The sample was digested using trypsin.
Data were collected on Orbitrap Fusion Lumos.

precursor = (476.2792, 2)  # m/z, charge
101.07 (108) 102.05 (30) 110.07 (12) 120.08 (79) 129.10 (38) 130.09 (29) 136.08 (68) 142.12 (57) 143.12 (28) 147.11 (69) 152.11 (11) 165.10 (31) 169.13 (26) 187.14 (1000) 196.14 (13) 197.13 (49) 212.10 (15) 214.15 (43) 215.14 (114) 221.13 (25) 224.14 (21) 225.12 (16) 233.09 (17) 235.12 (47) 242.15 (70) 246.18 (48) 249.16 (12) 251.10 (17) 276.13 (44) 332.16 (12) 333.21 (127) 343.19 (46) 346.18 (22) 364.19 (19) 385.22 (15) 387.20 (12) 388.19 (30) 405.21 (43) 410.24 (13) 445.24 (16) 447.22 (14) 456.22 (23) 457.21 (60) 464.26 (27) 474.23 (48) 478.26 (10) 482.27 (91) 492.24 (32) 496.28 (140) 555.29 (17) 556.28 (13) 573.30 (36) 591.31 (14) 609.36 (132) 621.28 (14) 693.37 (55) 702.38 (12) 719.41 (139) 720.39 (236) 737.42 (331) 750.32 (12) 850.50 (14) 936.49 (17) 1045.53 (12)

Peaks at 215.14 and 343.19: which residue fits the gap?
Gap: 128.05 | Match: glutamine (Q) | Residue mass: 128.06

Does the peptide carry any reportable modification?
The answer is no.

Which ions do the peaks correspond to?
{"147.11": "y1", "246.18": "y2", "333.21": "y3", "496.28": "y4", "609.36": "y5", "737.42": "y6", "850.50": "y7", "215.14": "b2", "343.19": "b3", "129.10": "y1-18", "130.09": "y1-17", "478.26": "y4-18", "719.41": "y6-18", "720.39": "y6-17", "197.13": "b2-18", "187.14": "a2", "214.15": "internal IQ-28", "233.09": "internal YS-18", "242.15": "internal IQ", "251.10": "internal YS", "346.18": "internal LYS-18", "364.19": "internal LYS", "405.21": "internal QLY", "492.24": "internal QLYS", "101.07": "Q immonium", "136.08": "Y immonium"}

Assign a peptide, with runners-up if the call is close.
TIQLYSVK [0.99]

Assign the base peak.
m/z 187.14: a2, the first 2 residues (TI), charge 1+, minus CO.

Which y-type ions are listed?
y1, y2, y3, y4, y5, y6 and y7.